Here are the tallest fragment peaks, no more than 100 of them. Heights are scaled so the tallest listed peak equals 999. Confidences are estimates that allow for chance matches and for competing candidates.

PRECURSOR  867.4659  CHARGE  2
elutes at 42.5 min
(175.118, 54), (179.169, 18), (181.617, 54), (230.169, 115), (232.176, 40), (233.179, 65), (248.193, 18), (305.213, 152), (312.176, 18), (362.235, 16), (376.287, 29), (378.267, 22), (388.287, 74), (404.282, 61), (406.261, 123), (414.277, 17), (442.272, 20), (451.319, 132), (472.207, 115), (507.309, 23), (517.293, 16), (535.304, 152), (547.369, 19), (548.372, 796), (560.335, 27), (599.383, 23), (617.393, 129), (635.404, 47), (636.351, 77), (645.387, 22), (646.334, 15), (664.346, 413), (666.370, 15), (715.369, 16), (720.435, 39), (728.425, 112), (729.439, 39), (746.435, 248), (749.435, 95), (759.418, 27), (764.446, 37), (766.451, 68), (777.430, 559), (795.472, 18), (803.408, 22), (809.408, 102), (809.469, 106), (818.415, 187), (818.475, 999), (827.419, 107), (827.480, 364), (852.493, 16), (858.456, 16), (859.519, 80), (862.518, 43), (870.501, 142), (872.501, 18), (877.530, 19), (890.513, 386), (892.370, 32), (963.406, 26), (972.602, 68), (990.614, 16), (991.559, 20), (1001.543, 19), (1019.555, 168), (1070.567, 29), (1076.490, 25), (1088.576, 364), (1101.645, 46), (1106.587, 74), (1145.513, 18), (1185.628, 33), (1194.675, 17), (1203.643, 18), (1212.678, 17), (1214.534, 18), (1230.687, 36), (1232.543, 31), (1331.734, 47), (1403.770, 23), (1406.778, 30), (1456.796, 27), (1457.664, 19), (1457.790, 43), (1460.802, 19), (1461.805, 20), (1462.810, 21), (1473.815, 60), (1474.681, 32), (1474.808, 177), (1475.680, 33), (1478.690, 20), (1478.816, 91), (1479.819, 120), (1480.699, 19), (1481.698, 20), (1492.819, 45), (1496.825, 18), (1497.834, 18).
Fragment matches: 818.475 = parent-H3PO4++ | 548.372 = y2 | 777.430 = b4 | 664.346 = b3 | 890.513 = b5 | 1088.576 = b7-H3PO4 | 746.435 = y4-H3PO4 | 1019.555 = b6 | 535.304 = b2 | 305.213 = cleaved tag | 451.319 = y1 | 617.393 = y3-H3PO4 | 406.261 = b1 | 749.435 = a4 | 859.519 = y5-H3PO4 | 636.351 = a3 | 972.602 = y6-H3PO4 | 1101.645 = y7-H3PO4 | 862.518 = a5 | 1230.687 = y8-H3PO4 | 1185.628 = b8-H3PO4 | 759.418 = b4-H2O | 507.309 = a2 | 378.267 = a1 | 991.559 = a6 | 1001.543 = b6-H2O | 872.501 = b5-H2O | 715.369 = y3 | 858.456 = parent-H2O++ | 517.293 = b2-H2O | 646.334 = b3-H2O
ID: [TMTpro]-TEELIES[Phospho]PK[TMTpro] 0.99
Chemical formula: C61[13C]14H127N12[15N]4O27P | Calculated monoisotopic mass: 1732.9145 Da | Error: +1.6 ppm | Intensity explained: 60% | Backbone bonds with an ion: 8 of 8 | Neutral mass: 1732.917 Da | Residues whose order the peaks leave open: none

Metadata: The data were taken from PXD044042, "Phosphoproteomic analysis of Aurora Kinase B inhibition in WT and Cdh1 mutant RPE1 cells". The biological material was derived from Homo sapiens. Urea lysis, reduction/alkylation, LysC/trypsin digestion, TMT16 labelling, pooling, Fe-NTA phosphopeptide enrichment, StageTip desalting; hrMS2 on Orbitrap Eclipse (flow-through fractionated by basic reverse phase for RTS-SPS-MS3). Conditions of this sample: strain: RPE1; material: cells; tmt mix: wild type and Cdh1 mutant, barasertib and untreated. The digesting enzyme was trypsin. The spectra come from Orbitrap Eclipse, and fragmentation was by HCD.